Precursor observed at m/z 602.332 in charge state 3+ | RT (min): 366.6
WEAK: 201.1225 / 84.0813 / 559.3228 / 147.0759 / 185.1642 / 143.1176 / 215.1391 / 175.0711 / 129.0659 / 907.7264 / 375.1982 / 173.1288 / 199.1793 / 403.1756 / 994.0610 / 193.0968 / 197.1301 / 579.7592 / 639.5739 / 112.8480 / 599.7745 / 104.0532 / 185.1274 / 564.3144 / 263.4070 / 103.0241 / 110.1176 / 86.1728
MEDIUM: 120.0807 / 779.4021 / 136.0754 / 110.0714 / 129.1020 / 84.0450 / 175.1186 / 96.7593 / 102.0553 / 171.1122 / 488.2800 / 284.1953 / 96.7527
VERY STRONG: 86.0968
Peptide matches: {"VALITAATDGIGYAIAER": "probable, 90%"}
Modifications: none; Chemical formula: C80H133N21O26; Explained intensity: 59%; Backbone bonds with an ion: 7 of 17; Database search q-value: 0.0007; Protein match: Dehydrogenase/reductase SDR family member 4 (TRIADDRAFT_37528, B3RV42); Precursor neutral mass: 1803.974 Da; Order taken from the database: V1-A2, I4-I11, G12-Y13, A16-E17
Matched peaks: immonium E-H2O 84.0450; immonium L/I 86.0968; immonium E 102.0553; immonium Y 136.0754; a2 143.1176; b2 171.1122; y1 175.1186; internal AL 185.1274; internal IT 215.1391; b3 284.1953; y3 375.1982; y4 488.2800; y5 559.3228; y7 779.4021

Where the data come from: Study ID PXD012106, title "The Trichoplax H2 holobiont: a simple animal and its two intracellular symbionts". Sample origin: Trichoplax sp. H2. Recorded for this sample: material: whole animals. Proteins were digested with trypsin. Spectra from Q Exactive, fragmentation method HCD.